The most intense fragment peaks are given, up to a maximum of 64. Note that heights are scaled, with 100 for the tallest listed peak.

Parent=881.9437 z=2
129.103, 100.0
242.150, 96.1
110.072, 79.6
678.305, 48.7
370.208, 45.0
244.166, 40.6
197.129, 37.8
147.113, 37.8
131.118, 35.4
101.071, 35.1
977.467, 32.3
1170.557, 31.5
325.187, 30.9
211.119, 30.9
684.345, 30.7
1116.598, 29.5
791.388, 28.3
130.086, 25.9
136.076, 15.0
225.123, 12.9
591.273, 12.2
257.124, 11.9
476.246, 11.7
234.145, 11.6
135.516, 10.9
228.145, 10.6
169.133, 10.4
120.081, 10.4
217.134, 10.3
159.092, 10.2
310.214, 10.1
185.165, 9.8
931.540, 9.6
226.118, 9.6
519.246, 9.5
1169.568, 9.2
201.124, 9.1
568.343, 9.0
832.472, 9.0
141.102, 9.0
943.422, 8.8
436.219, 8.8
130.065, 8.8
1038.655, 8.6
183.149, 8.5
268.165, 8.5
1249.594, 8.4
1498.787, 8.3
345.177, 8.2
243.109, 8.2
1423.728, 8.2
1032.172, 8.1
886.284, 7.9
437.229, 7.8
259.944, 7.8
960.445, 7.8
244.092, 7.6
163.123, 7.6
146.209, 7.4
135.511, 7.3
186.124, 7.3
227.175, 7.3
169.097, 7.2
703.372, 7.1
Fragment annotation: 147.113 y1 +K; 234.145 y2 +S; 476.246 y4 +NQ; 591.273 y5 +D; 678.305 y6 +S; 791.388 y7 +L; 977.467 y8 +W; 242.150 b2 +LQ; 370.208 b3 +Q; 129.103 y1-H2O; 130.086 y1-NH3; 345.177 y3-NH3; 960.445 y8-NH3; 225.123 b2-NH3; 101.071 imm(Q); 159.092 imm(W)
Hits:
- LQQLTAMWLSDNQSK - 0.99
Modifications: none; Elemental formula: C76H123N21O25S; Calculated monoisotopic mass: 1761.8720 Da; Bonds covered: 9 of 14; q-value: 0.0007; Protein: Erbin (Erbin, Q80TH2); Protein positions: 390-404

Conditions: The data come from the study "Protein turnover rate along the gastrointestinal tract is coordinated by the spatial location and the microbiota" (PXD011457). The sample was sourced from Mus musculus. Experimental condition: fraction: SAX fraction pH 3. The proteins were cleaved with trypsin. The method of fragmentation was HCD.